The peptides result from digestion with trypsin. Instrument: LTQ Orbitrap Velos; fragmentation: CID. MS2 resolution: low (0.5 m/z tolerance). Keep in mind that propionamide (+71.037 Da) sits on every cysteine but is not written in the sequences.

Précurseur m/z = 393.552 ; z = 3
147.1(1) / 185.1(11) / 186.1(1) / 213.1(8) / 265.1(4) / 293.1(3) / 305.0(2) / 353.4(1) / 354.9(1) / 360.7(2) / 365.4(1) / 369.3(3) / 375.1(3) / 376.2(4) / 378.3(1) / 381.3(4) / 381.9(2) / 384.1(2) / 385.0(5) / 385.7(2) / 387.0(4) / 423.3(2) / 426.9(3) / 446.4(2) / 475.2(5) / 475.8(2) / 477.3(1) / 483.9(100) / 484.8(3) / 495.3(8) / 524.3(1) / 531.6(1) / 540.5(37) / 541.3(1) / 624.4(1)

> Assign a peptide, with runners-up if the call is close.
VLNDKYGIEK
Match confidence: 0.99
Other candidates: none

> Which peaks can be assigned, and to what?
369.3 -> y6(2+); 426.9 -> y7(2+); 483.9 -> y8(2+); 540.5 -> y9(2+); 213.1 -> b2; 185.1 -> a2

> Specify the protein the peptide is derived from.
Glyceraldehyde-3-phosphate dehydrogenase (gapA, Q181T9), residues 162 to 171.